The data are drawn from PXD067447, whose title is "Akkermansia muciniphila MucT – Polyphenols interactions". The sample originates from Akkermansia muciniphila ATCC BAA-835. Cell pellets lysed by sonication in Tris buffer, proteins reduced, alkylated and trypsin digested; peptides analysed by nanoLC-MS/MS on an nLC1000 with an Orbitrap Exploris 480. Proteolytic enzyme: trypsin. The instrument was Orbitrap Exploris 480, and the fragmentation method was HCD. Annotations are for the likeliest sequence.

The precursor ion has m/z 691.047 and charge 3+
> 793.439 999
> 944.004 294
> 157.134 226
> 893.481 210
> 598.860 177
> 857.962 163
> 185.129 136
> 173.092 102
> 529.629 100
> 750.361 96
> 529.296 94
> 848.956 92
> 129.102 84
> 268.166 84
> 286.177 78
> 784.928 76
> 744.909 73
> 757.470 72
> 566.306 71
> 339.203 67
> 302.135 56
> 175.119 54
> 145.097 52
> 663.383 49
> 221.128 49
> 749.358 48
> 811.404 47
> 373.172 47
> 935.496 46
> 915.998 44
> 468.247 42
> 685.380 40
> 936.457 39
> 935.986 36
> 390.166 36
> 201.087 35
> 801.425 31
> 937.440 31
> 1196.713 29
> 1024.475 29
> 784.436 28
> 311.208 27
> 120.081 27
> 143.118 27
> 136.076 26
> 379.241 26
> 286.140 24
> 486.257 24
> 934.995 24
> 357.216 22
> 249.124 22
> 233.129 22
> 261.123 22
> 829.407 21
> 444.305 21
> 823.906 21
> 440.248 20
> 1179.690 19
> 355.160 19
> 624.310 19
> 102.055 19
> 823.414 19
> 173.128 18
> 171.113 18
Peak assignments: E immonium = 102.055; Y immonium = 136.076; int TA-CO = 145.097; a2 = 157.134; int TA = 173.092; y1 = 175.119; b2 = 185.129; int AE = 201.087; int PY-CO = 233.129; int PY = 261.123; b3-H2O = 268.166; b3 = 286.177; int TAE = 302.135; b4-H2O = 339.203; b4 = 357.216; y6++ = 379.241; int EPY = 390.166; int PVKD = 440.248; y3 = 444.305; b5-H2O = 468.247; b5 = 486.257; y10++ = 598.860; y11++ = 663.383; y12++ = 744.909; y6 = 757.470; y13-H2O++ = 784.436; y13-NH3++ = 784.928; y13++ = 793.439; y14-H2O++ = 848.956; y14++ = 857.962; y15++ = 893.481; y16-H2O++ = 934.995; y16-NH3++ = 935.496; y16++ = 944.004; y10-NH3 = 1179.690; y10 = 1196.713
Suggested sequence: ALTAEPYEPVKDLAERLR
How sure: confident
Not ruled out: none
Modified residues: none
Formula: C92H151N25O29
Calculated mass: 2070.1110 Da
Source protein: Putative lipoprotein (Amuc_2001, B2UP41)
Species: Akkermansia muciniphila